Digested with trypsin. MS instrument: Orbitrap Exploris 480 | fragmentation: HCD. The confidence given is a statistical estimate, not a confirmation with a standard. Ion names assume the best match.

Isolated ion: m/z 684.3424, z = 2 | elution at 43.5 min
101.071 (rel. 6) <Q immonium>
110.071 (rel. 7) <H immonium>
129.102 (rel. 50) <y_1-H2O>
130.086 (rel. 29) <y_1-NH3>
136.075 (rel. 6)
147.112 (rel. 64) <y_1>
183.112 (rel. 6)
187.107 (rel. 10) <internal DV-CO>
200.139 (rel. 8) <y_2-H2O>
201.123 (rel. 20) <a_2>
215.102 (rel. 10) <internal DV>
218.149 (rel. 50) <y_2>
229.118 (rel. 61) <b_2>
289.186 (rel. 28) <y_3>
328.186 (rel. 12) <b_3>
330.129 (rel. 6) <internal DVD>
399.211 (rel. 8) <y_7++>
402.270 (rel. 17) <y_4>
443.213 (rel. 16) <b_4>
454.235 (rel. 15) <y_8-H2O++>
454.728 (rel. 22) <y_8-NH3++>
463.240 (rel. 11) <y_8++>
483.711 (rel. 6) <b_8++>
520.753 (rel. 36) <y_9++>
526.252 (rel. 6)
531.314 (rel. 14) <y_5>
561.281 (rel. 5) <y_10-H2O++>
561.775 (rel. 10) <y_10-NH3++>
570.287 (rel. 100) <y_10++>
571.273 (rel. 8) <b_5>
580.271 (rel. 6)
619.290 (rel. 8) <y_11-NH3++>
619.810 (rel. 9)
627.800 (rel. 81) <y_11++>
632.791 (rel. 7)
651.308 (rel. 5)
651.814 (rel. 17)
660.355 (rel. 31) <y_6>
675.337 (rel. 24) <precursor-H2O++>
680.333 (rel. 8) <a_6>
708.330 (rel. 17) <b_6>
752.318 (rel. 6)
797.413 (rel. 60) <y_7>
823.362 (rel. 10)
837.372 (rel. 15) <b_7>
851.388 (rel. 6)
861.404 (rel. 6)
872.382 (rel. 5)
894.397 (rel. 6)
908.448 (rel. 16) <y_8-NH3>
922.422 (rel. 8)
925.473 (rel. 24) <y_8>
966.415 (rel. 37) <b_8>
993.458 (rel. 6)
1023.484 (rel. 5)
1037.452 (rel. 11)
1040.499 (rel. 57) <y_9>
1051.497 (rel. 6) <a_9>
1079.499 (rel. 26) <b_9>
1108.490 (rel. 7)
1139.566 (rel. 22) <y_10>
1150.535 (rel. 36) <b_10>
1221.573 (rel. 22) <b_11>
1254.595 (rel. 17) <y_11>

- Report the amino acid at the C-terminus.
  It is lysine (K).

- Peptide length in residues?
  A total of 12 residues.

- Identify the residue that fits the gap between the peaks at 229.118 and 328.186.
  With a residue mass of 99.068, valine (V) matches the gap of 99.068.

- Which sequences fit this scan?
  1. IDVDQHEELAAK - near certain

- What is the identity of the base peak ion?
  m/z 570.287 = y_10++; the last 10 residues (VDQHEELAAK), charge 2+.

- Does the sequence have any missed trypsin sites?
  Zero missed sites.

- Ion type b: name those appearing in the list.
  b2, b3, b4, b5, b6, b7, b8, b9, b10 and b11.